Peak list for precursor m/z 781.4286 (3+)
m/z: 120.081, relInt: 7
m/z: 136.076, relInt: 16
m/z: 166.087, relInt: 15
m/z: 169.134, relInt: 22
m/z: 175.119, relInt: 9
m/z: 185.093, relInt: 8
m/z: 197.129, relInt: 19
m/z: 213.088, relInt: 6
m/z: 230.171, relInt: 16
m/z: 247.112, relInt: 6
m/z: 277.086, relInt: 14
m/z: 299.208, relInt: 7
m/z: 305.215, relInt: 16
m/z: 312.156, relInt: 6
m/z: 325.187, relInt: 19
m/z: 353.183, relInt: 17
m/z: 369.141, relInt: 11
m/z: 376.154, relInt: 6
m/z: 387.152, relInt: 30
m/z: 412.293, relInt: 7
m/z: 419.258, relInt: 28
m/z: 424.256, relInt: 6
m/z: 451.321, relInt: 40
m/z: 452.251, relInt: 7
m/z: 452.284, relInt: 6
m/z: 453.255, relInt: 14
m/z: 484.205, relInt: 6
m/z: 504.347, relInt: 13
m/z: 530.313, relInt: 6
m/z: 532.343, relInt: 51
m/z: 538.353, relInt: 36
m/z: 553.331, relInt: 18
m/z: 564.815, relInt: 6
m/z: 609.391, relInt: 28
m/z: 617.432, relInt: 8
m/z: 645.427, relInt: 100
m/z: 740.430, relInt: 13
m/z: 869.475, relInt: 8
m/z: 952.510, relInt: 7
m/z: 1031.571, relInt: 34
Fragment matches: 169.134 (int PV-CO); 185.093 (int PS); 197.129 (int PV); 213.088 (int DP); 247.112 (int VM(+15.99)); 277.086 (int M(+15.99)E); 305.215 (cleaved tag); 312.156 (int DPV); 376.154 (int VM(+15.99)E); 387.152 (int PSSD); 419.258 (b1); 451.321 (y1); 484.205 (int PSSDP); 504.347 (a2); 532.343 (b2); 538.353 (y2); 609.391 (y3); 617.432 (a3); 645.427 (b3); 740.430 (y4); 869.475 (y5); 952.510 (y6-CH4SO); 1031.571 (b7)
Assignment: (+304.21)-NLLPSSDPVVM(+15.99)EMASK(+304.21) [0.99]
Modified residues: a TMTpro tag on the N-terminus, oxidation on M11 and a TMTpro tag on K16
Elemental formula: C89[13C]14H174N20[15N]4O32S2
Monoisotopic mass: 2341.2519 Da
Precursor error: +5.2 ppm
Backbone bonds with an ion: 9 of 15
Protein match: Serine/threonine-protein kinase mTOR (Mtor, P42346)
Location: 113-128
Taxon: Rattus norvegicus
Residues whose order the peaks leave open: P4-D7, P8-M11

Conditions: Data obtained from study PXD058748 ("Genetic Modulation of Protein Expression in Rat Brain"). The biological material was derived from Rattus norvegicus. Enzyme: trypsin. For these measurements the instrument was Orbitrap Fusion and fragmentation was done by HCD.